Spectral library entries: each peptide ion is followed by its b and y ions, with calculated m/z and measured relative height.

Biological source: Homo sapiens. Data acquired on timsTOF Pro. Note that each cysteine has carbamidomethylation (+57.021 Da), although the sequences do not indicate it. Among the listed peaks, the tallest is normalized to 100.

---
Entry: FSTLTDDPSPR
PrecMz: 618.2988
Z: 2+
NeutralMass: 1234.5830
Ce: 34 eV
mzs: [336.155, 359.204, 449.239, 456.257, 571.283, 686.310, 787.358, 900.442, 1001.490, 1088.522]
intensities: [14, 3, 5, 100, 16, 17, 43, 26, 15, 9]
assignment: ["b3", "y3", "b4", "y4", "y5", "y6", "y7", "y8", "y9", "y10"]

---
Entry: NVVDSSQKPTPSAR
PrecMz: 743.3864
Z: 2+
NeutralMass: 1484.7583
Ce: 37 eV
mzs: [214.119, 313.187, 428.214, 430.241, 515.246, 531.289, 628.341, 730.337, 756.436, 858.432, 884.495, 971.527, 1056.532, 1058.559, 1173.586, 1272.654]
intensities: [48, 42, 51, 80, 32, 58, 100, 40, 10, 9, 24, 38, 38, 42, 31, 9]
assignment: ["b2", "b3", "b4", "y4", "b5", "y5", "y6", "b7", "y7", "b8", "y8", "y9", "b10", "y10", "y11", "y12"]

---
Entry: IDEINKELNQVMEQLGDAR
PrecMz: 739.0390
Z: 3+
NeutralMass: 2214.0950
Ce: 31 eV
mzs: [229.118, 246.156, 358.161, 361.183, 418.204, 460.219, 471.245, 509.753, 531.289, 535.280, 585.288, 599.309, 648.843, 659.347, 713.383, 714.364, 778.885, 788.390, 815.914, 842.425, 842.914, 872.936, 919.430, 929.478, 955.509, 993.999, 1018.499, 1051.513, 1069.552, 1197.611, 1296.679]
intensities: [31, 41, 43, 35, 25, 36, 15, 43, 19, 31, 26, 71, 62, 100, 29, 52, 38, 99, 29, 25, 38, 38, 32, 38, 7, 39, 36, 58, 19, 7, 46]
assignment: ["b2", "y2", "b3", "y3", "y4", "y8++", "b4", "y9++", "y5", "b9++", "b5", "b10++", "b11++", "y6", "b6", "b12++", "b13++", "y7", "y14++", "b7", "b14++", "y15++", "y8", "y16++", "b8", "y17++", "y9", "y18++", "b9", "b10", "b11"]

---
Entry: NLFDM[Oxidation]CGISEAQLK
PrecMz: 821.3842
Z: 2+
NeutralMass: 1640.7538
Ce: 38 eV
mzs: [228.134, 375.203, 388.255, 459.293, 490.230, 588.335, 637.265, 675.367, 788.451, 797.296, 845.473, 967.401, 1005.503, 1152.539, 1267.566, 1414.634, 1495.656]
intensities: [54, 71, 14, 50, 40, 55, 59, 100, 33, 59, 43, 31, 33, 18, 52, 40, 45]
assignment: ["b2", "b3", "y3", "y4", "b4", "y5", "b5", "y6", "y7", "b6", "y8", "b8", "y9", "y10", "y11", "y12", "b13"]

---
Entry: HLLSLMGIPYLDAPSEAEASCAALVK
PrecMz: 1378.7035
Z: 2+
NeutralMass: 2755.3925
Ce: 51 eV
mzs: [251.150, 359.265, 364.234, 430.302, 451.266, 564.350, 661.370, 695.391, 748.402, 752.412, 819.439, 865.496, 948.482, 1019.519, 1125.613, 1424.761]
intensities: [31, 61, 27, 54, 33, 68, 68, 33, 26, 54, 68, 100, 7, 18, 47, 19]
assignment: ["b2", "y3", "b3", "y4", "b4", "b5", "y6", "b6", "y7", "b7", "y8", "b8", "y9", "y10", "b10", "b13"]

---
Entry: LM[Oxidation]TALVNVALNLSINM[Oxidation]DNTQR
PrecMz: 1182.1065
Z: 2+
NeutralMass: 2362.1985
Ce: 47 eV
mzs: [362.174, 433.212, 546.296, 633.295, 645.364, 858.475, 894.373, 929.512, 1007.457, 1042.597, 1094.490, 1207.574, 1269.724, 1321.616]
intensities: [80, 68, 100, 44, 92, 42, 61, 34, 48, 28, 21, 52, 45, 43]
assignment: ["b3", "b4", "b5", "y5", "b6", "b8", "y7", "b9", "y8", "b10", "y9", "y10", "b12", "y11"]

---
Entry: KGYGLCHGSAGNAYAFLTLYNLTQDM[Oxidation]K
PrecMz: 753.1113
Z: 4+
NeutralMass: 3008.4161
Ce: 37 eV
mzs: [294.148, 406.208, 409.175, 537.234, 544.751, 571.282, 601.772, 637.291, 638.281, 678.347, 679.323, 718.822, 751.365, 751.882, 754.341, 787.400, 816.382, 827.875, 865.408, 884.417, 934.941, 960.436, 961.472, 1028.472, 1031.473, 1242.604, 1502.756, 1507.675]
intensities: [7, 40, 30, 12, 38, 29, 51, 100, 46, 16, 30, 56, 39, 28, 54, 16, 37, 33, 51, 42, 33, 18, 6, 53, 21, 6, 14, 25]
assignment: ["y2", "b4", "y3", "y4", "b11++", "y9++", "b12++", "b13++", "y5", "y11++", "b6", "b14++", "y6", "y12++", "b15++", "y13++", "b7", "b16++", "y7", "b17++", "b18++", "b9", "y16++", "y8", "b10", "y10", "y12", "b15"]

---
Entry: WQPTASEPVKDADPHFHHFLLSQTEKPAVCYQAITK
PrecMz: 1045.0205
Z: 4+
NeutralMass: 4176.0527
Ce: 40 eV
mzs: [315.145, 361.245, 560.340, 575.800, 584.283, 639.847, 671.315, 713.336, 723.404, 754.893, 1040.985, 1049.056, 1053.540, 1114.519, 1117.586, 1150.593, 1171.061, 1186.115, 1425.664, 1450.194]
intensities: [100, 71, 39, 27, 65, 23, 37, 56, 44, 46, 82, 88, 54, 21, 63, 47, 43, 38, 70, 37]
assignment: ["b2", "y3", "y5", "y10++", "b5", "y11++", "b6", "b13++", "y6", "y13++", "b18++", "y18++", "y9", "b19++", "y19++", "y10", "b20++", "y20++", "b13", "b25++"]